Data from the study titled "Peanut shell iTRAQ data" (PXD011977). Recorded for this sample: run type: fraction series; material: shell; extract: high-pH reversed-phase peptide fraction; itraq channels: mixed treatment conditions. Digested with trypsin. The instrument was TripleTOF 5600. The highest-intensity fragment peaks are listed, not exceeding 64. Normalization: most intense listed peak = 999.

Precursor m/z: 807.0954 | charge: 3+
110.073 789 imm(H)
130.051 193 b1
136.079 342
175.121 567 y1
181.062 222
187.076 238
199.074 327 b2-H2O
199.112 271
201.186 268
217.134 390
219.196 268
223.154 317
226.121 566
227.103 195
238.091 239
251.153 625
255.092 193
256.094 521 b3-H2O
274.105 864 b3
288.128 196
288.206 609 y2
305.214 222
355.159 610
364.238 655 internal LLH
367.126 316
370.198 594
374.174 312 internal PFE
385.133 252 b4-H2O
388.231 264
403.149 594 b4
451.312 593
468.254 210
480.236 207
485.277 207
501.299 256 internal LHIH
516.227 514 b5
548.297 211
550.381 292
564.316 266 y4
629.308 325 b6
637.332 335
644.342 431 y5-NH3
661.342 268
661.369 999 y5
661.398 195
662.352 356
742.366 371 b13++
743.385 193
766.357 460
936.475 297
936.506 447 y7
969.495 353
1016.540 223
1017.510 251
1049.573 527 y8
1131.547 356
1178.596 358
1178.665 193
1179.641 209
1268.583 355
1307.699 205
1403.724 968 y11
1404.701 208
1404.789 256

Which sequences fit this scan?
[Acetyl]-SSGELLHIHPQELQFPFELR
Assignment confidence: almost certain
Next best: none found

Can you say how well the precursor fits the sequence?
The calculated m/z is 807.0850, so the error is +12.9 ppm.

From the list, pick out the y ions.
y1, y2, y4, y5, y7, y8 and y11.

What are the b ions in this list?
b1, b3, b4, b5, b6 and b13.